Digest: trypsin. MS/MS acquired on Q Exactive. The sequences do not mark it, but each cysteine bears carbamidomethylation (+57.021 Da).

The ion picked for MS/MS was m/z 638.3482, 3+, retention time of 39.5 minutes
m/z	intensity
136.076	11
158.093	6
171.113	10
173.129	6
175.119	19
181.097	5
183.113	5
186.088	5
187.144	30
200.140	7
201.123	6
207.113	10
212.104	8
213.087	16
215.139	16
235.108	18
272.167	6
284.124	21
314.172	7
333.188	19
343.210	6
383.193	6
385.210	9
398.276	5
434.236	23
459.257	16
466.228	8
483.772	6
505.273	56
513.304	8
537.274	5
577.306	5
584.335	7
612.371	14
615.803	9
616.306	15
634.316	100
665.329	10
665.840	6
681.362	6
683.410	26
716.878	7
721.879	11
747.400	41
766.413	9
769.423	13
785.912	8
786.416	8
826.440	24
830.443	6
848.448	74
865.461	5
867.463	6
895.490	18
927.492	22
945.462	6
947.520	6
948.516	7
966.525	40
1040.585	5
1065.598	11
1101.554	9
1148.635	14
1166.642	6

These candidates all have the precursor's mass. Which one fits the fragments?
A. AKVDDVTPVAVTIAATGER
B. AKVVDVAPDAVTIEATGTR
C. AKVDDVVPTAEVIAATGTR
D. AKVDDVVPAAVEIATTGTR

Choose B, AKVVDVAPDAVTIEATGTR.

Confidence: near certain
Peak identities: y6 (634.316); y8 (848.448); y5 (505.273); y7 (747.400); b10 (966.525); internal-TI-CO (187.144); b7 (683.410); y4 (434.236); internal-APD (284.124); y3 (333.188); y1 (175.119); b9 (895.490); internal-TI (215.139); internal-PD (213.087); y6-H2O (616.306); b6 (612.371); b12-H2O (1148.635); b11 (1065.598); internal-VA (171.113); internal-VDVA (385.210); b5 (513.304); b2 (200.140); b10-H2O (948.516); internal-VVD (314.172); y8-H2O (830.443); internal-DVAP (383.193); b12 (1166.642); internal-VT (201.123); y1-NH3 (158.093); y9 (947.520); internal-VT-CO (173.129); b10++ (483.772); b4 (398.276); b2-NH3 (183.113)
Likely co-fragmented peptide: YALTGPESLPAR/2 at m/z 637.84, with b2 (235.108); y3 (343.210); y7 (769.423); y8 (826.440); y9 (927.492)